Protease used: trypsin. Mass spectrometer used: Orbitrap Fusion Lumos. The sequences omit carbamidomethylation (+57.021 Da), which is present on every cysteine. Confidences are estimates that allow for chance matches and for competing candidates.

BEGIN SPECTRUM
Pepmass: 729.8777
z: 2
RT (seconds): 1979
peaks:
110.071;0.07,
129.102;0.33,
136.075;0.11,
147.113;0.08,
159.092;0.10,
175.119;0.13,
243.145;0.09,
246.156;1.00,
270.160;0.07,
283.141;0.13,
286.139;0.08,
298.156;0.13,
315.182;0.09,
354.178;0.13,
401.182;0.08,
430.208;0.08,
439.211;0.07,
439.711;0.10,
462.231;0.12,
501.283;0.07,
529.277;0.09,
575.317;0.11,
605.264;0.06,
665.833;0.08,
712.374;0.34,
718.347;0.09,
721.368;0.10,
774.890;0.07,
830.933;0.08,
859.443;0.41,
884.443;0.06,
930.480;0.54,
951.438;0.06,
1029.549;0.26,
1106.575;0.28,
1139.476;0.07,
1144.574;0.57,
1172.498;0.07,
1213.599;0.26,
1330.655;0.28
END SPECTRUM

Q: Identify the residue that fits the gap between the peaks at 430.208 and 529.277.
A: They sit 99.069 apart, and that matches valine (V) (residue mass 99.068).

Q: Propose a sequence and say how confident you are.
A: KWDVAFHITDAR [0.99]

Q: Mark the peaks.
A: 110.071 [imm. H]; 159.092 [imm. W]; 175.119 [y1]; 246.156 [y2]; 286.139 [int(DVA)]; 298.156 [b2-NH3]; 315.182 [b2]; 401.182 [int(WDV)]; 430.208 [b3]; 462.231 [y4]; 501.283 [a4]; 529.277 [b4]; 575.317 [y5]; 665.833 [y11++]; 712.374 [y6]; 721.368 [parent-NH3++]; 859.443 [y7]; 884.443 [b7]; 930.480 [y8]; 1029.549 [y9]; 1144.574 [y10]; 1213.599 [b10]; 1330.655 [y11]

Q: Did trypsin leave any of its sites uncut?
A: n = 1; after K1.

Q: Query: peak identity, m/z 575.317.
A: The m/z 575.317 peak is y5, meaning the last 5 residues (ITDAR), charge 1+.

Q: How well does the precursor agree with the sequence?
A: Expected m/z 729.8781; deviation -0.5 ppm.